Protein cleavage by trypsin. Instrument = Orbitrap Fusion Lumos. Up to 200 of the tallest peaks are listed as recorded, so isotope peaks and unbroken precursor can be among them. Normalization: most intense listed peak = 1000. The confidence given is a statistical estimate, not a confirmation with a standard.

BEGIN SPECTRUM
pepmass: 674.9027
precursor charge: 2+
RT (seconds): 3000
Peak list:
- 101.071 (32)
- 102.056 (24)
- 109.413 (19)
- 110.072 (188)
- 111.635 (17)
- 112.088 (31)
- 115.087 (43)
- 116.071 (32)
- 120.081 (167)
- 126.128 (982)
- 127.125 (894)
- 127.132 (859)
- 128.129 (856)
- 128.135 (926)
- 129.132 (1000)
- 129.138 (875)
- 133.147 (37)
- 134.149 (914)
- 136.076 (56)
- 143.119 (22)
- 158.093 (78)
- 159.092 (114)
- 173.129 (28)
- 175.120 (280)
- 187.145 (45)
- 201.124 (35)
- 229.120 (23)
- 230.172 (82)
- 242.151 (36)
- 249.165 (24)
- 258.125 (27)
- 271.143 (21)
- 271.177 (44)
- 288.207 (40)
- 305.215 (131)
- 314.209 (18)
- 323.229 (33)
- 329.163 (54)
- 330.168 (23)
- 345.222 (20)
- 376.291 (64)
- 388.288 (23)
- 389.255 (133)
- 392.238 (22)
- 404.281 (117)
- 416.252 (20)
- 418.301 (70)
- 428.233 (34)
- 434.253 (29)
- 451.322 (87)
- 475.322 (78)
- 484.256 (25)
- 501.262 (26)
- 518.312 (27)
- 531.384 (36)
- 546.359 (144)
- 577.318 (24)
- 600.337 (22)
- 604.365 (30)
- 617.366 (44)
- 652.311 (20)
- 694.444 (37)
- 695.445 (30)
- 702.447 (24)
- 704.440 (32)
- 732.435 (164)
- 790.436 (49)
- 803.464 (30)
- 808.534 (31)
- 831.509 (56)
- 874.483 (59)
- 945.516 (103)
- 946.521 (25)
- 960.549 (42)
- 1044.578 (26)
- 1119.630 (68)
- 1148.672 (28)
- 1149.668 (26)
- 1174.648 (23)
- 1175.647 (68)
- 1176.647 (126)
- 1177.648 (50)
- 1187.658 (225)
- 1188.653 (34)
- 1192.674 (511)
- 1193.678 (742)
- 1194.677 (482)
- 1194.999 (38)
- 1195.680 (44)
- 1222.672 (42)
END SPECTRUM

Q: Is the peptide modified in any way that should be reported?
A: Yes; a TMTpro tag on the N-terminus.

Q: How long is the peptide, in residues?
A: Its length is 9 residues.

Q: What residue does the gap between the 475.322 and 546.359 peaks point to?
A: The match is alanine (A): gap 71.037, residue mass 71.037.

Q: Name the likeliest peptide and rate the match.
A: [+304.2071]-VAAWVETLR (99%)

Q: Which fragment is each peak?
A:
y_1+: 175.120
y_2+: 288.207
y_3+: 389.255
y_5+: 617.366
y_7+: 874.483
y_8+: 945.516
b_1+: 404.281
b_2+: 475.322
b_3+: 546.359
b_4+: 732.435
b_5+: 831.509
b_6+: 960.549
y_1-NH3+: 158.093
y_2-NH3+: 271.177
y_4-NH3+: 501.262
y_5-NH3+: 600.337
a_1+: 376.291
a_4+: 704.440
internal-AAW: 329.163
internal-VET: 330.168
internal-AAWV: 428.233
imm. E: 102.056
imm. R-NH3: 112.088
imm. W: 159.092
tag ion: 305.215
reporter ion: 126.128
reporter ion: 127.125
reporter ion: 127.132
reporter ion: 128.129
reporter ion: 128.135
reporter ion: 129.132
reporter ion: 129.138
reporter ion: 133.147
reporter ion: 134.149
y_8+ isotope: 946.521

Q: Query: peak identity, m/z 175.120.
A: You are looking at y_1+ at m/z 175.120, which corresponds to the last residue (R), charge 1+.